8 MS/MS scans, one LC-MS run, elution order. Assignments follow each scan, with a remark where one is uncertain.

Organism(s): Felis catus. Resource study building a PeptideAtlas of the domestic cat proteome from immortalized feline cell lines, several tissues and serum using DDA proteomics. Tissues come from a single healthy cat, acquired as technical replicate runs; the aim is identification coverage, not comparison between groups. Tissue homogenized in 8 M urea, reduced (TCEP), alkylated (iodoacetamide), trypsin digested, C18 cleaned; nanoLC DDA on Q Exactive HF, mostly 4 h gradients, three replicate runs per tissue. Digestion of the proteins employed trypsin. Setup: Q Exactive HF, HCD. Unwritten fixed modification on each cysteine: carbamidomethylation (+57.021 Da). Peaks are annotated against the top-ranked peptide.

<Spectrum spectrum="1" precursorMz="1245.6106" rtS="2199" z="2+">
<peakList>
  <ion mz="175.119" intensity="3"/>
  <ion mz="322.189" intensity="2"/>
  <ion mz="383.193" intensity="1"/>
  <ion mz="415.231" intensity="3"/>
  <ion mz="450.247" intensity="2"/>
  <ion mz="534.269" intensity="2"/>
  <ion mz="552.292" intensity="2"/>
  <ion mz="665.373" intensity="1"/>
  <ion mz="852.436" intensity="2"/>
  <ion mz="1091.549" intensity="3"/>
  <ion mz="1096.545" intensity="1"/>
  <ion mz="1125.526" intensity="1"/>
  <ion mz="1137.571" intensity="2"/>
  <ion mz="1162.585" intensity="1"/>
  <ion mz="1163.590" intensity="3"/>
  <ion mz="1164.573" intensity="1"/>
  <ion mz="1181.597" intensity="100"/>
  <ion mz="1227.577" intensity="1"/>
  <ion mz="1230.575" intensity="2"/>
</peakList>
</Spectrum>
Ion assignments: 415.23 = y5, 552.29 = y6, 665.37 = y7, 1091.55 = y11, 1162.59 = y12, 383.19 = b4-H2O
Suggested sequence: IEGTITGSNVEVQAPDVDIHGPGGK
P(correct): 60%
Competing matches: none of these - 40%
Observed mass: 2489.207 Da

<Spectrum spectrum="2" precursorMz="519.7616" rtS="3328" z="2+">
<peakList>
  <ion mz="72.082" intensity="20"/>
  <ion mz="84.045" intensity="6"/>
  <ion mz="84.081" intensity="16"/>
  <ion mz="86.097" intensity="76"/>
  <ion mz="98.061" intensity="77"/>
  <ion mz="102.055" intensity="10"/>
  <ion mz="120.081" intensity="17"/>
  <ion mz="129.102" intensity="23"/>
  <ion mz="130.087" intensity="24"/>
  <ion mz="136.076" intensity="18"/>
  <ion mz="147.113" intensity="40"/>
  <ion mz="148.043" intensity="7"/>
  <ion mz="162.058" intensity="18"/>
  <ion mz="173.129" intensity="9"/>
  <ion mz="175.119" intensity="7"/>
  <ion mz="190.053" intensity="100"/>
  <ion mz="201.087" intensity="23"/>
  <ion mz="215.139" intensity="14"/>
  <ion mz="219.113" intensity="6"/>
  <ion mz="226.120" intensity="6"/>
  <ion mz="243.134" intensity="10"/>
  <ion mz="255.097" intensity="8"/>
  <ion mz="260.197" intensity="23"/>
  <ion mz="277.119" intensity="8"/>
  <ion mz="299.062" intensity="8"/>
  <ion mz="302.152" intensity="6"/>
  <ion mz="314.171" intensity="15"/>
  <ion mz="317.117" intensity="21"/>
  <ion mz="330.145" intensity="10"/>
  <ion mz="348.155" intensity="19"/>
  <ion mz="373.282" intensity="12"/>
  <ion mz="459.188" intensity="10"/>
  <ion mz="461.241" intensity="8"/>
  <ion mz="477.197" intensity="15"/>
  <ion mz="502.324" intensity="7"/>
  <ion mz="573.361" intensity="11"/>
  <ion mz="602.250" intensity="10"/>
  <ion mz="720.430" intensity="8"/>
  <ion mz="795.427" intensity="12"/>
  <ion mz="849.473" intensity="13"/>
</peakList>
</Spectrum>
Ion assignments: 147.11 = y1, 260.20 = y2, 373.28 = y3, 502.32 = y4, 573.36 = y5, 720.43 = y6, 849.47 = y7, 190.05 = b1, 129.10 = y1-H2O, 130.09 = y1-NH3, 255.10 = b2-CH4SO, 602.25 = b5-CH4SO, 162.06 = a1, 201.09 = internal-AE, 215.14 = internal-EL-CO, 219.11 = internal-FA, 243.13 = internal-EL, 277.12 = internal-EF, 314.17 = internal-AEL, 330.15 = internal-EFA-H2O, 348.16 = internal-EFA, 461.24 = internal-FAEL, 477.20 = internal-EFAE, 84.05 = imm(E-H2O), 84.08 = imm(K-NH3), 86.10 = imm(L/I), 102.06 = imm(E), 120.08 = imm(F)
Suggested sequence: (+42.01)-M(+15.99)EFAELIK
P(correct): 99%
PTMs: acetylation on the N-terminus and oxidation on M1
Observed mass: 1037.509 Da

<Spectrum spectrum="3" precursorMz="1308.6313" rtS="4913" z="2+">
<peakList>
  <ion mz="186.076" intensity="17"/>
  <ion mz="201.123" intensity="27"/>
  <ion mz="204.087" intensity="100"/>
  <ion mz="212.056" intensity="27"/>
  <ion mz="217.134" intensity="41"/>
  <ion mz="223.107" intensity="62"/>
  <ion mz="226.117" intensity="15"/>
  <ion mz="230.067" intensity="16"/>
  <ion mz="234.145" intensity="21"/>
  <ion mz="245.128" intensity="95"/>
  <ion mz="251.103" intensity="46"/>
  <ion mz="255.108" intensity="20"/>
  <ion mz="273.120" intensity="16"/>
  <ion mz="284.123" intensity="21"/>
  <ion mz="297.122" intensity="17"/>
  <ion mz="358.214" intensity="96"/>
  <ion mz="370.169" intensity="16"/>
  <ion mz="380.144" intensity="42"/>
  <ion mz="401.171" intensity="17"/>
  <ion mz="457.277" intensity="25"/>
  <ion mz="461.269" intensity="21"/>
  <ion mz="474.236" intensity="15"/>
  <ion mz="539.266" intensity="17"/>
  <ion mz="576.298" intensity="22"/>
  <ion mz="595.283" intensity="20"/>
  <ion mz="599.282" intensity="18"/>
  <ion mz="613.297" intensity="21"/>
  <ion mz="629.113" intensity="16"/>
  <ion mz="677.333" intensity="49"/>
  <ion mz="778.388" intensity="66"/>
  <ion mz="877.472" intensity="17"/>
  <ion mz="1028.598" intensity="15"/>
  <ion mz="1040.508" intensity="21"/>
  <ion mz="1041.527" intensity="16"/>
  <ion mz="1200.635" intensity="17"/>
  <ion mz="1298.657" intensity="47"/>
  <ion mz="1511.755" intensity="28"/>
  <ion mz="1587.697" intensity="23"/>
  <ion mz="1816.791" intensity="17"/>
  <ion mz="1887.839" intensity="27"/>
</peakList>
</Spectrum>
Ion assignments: 234.15 = y2, 461.27 = y4, 576.30 = y5, 778.39 = y7, 877.47 = y8, 1040.51 = y9, 1587.70 = y14, 1816.79 = y16, 1887.84 = y17, 273.12 = b3, 370.17 = b4, 255.11 = b3-H2O, 613.30 = b6-NH3, 245.13 = a3, 358.21 = internal-PFL, 380.14 = internal-TDY, 457.28 = internal-PFLV
Suggested sequence: ASNPFLVATQDSETDYVTTDNLSK
P(correct): 90%
PTMs: none
Observed mass: 2615.248 Da

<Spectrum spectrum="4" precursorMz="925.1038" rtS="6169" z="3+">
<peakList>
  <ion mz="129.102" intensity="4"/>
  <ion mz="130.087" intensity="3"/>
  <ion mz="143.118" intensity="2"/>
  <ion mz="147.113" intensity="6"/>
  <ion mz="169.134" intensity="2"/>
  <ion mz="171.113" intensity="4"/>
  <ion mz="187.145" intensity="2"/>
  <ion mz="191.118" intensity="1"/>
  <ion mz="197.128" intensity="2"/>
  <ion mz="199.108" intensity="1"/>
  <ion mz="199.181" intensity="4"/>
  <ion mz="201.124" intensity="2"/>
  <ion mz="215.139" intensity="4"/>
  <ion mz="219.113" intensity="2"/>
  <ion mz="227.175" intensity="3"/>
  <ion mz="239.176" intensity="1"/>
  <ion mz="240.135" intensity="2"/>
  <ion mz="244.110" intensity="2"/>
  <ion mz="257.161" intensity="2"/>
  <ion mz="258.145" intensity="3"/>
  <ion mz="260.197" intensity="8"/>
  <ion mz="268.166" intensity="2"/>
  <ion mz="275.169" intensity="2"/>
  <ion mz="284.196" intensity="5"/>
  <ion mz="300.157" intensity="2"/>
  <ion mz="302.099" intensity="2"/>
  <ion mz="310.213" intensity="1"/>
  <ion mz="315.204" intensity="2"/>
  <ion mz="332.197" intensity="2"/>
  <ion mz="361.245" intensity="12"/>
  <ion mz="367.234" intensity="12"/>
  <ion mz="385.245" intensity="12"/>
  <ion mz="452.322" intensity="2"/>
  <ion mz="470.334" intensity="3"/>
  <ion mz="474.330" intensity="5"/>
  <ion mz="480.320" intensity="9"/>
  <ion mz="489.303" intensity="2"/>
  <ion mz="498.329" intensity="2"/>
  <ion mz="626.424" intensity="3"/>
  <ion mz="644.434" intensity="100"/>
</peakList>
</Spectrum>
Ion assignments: 147.11 = y1, 275.17 = y2, 489.30 = y4, 227.18 = b2, 129.10 = y1-H2O, 130.09 = y1-NH3, 257.16 = y2-H2O, 258.15 = y2-NH3, 199.18 = a2
Suggested sequence: LLEDGEDFSLSDALDTSNSFQTIQK
P(correct): 60%
Competing matches: none of these - 40%
Observed mass: 2772.290 Da

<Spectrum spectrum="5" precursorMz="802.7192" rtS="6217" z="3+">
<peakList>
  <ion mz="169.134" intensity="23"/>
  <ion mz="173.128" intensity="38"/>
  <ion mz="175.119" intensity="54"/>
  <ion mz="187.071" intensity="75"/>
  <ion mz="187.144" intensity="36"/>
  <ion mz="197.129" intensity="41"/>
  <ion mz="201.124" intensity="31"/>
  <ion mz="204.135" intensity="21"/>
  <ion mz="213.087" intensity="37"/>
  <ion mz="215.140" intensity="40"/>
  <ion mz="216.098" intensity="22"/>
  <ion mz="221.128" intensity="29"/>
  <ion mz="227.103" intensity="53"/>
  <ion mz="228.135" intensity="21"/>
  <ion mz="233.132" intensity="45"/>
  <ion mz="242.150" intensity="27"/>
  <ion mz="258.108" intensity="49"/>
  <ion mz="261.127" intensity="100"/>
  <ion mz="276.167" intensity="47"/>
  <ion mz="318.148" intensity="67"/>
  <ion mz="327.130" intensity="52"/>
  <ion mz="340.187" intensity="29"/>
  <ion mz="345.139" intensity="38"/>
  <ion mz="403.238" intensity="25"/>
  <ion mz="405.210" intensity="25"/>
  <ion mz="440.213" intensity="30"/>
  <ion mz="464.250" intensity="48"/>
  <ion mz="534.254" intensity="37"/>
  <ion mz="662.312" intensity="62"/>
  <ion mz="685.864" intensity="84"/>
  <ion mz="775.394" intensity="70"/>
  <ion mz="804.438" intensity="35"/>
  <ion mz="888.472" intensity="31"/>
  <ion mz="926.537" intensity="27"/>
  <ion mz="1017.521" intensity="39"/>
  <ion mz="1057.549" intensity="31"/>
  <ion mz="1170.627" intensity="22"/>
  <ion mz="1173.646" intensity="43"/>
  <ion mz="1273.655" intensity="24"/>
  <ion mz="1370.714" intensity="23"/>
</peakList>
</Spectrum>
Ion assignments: 804.44 = y7, 1273.66 = y12, 1370.71 = y13, 685.86 = y13^2
Suggested sequence: EATFNSLLCPPDTGVSEQLSLK
P(correct): 60%
Competing matches: none of these - 40%
Observed mass: 2405.136 Da

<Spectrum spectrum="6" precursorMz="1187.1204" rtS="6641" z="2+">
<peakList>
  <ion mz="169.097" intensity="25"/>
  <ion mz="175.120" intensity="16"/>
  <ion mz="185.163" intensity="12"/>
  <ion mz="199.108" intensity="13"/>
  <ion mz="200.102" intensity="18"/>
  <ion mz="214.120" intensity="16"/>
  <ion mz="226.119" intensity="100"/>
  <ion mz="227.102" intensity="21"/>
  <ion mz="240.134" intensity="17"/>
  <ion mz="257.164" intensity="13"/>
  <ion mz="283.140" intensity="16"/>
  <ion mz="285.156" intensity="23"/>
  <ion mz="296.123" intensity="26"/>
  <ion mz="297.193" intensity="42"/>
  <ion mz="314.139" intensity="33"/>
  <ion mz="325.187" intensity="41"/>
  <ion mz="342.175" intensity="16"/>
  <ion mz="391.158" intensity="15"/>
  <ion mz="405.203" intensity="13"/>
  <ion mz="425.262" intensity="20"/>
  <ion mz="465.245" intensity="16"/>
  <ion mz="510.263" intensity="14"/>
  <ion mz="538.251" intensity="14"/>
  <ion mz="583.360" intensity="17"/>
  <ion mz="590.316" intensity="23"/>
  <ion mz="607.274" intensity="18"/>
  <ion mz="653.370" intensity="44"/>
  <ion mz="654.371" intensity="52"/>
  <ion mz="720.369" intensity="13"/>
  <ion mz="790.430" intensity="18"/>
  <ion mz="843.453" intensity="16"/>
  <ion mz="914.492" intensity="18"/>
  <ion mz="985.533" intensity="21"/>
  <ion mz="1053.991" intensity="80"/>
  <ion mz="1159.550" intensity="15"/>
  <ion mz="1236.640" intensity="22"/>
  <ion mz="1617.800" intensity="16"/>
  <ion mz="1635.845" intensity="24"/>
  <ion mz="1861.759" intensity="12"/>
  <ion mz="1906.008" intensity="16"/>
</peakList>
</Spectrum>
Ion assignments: 405.20 = y3, 590.32 = y5, 790.43 = y7, 1236.64 = y11, 1635.85 = y15, 538.25 = b5, 607.27 = b6-H2O, 720.37 = b7-H2O
Suggested sequence: (-17.03)-QLSPESLGTLQFGELSLGKEEK
P(correct): 90%
PTMs: cyclisation to pyroglutamate on the N-terminus
Observed mass: 2372.226 Da

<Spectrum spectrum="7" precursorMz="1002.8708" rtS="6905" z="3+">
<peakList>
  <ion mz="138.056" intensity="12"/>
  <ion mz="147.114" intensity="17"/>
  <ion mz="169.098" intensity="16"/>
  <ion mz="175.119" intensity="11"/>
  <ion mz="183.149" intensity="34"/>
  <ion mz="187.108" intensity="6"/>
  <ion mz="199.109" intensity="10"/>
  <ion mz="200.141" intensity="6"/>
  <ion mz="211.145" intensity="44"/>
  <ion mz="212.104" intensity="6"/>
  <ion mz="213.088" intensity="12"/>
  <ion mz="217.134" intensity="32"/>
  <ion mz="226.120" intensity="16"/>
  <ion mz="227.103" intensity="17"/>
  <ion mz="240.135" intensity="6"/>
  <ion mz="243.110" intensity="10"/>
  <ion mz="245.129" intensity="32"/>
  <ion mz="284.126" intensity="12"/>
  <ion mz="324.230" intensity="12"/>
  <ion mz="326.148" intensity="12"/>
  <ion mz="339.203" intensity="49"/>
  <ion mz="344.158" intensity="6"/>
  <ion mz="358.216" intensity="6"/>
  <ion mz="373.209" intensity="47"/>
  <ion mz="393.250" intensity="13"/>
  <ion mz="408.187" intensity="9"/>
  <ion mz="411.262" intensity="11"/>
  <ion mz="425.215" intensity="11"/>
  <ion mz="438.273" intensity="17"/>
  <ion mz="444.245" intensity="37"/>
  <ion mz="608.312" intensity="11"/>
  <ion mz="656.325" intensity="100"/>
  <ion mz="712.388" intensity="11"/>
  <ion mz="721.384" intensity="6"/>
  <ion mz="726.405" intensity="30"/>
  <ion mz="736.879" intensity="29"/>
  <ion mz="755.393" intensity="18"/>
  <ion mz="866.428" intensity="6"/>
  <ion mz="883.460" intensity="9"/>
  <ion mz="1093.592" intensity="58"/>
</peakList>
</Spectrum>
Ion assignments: 147.11 = y1, 373.21 = y3, 187.11 = y3^2, 444.25 = y4, 656.33 = y6, 755.39 = y7, 883.46 = y8, 1093.59 = y10, 243.11 = b3, 344.16 = b4, 866.43 = y8-NH3, 326.15 = b4-H2O, 425.22 = b5-H2O, 169.10 = internal-AP, 183.15 = internal-LP-CO, 199.11 = internal-PE-CO, 211.15 = internal-LP, 213.09 = internal-DP, 217.13 = internal-PF-CO, 227.10 = internal-PE, 245.13 = internal-PF, 284.13 = internal-PDA, 324.23 = internal-LPL, 339.20 = internal-PLQ, 358.22 = internal-PFI, 411.26 = internal-SLPL, 438.27 = internal-PLQV
Suggested sequence: GGQTVDSSLPLLSVSDPFIPLQVPDAPEK
P(correct): 90%
PTMs: none
Observed mass: 3005.591 Da

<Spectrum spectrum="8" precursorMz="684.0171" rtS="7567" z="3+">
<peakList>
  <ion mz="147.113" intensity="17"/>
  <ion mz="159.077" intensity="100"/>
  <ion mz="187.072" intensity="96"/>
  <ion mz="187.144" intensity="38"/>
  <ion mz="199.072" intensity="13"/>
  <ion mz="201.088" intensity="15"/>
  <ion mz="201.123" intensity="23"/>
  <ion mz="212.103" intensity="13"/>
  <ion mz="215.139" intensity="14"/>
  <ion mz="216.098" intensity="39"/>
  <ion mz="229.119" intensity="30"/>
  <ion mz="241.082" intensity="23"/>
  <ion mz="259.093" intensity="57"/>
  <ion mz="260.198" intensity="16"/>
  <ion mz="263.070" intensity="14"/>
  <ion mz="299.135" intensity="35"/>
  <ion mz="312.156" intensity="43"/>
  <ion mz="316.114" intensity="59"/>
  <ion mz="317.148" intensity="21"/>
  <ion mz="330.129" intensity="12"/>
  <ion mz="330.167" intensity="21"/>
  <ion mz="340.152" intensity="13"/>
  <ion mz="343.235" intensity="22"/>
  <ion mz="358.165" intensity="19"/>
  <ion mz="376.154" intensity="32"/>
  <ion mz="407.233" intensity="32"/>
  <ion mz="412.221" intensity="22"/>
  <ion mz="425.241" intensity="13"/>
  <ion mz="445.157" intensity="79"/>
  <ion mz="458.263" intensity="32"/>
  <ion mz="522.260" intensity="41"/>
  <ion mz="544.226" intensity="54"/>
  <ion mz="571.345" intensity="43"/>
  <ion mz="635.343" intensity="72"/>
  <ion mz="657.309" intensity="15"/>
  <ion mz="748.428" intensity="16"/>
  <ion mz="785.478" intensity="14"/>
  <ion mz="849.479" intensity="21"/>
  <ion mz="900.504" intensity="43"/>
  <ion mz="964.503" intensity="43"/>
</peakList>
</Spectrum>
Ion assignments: 147.11 = y1, 260.20 = y2, 407.23 = y3, 522.26 = y4, 635.34 = y5, 748.43 = y6, 849.48 = y7, 425.24 = y7^2, 964.50 = y8, 187.07 = b2, 316.11 = b3, 445.16 = b4, 544.23 = b5, 657.31 = b6, 343.24 = y3-CH4SO, 458.26 = y4-CH4SO, 571.35 = y5-CH4SO, 785.48 = y7-CH4SO, 900.50 = y8-CH4SO, 159.08 = a2, 187.14 = internal-TI-CO, 201.09 = internal-AE, 201.12 = internal-IS, 215.14 = internal-TI, 216.10 = internal-SQ, 229.12 = internal-EV, 241.08 = internal-EE-H2O, 259.09 = internal-EE, 263.07 = internal-DM(+15.99), 299.14 = internal-SQT-H2O, 312.16 = internal-TID-H2O, 317.15 = internal-SQT, 330.13 = internal-AEE, 330.17 = internal-TID, 376.15 = internal-IDM(+15.99)
Suggested sequence: DAEEVISQTIDTIIDM(+15.99)IK
P(correct): 99%
PTMs: oxidation on M16
Observed mass: 2049.029 Da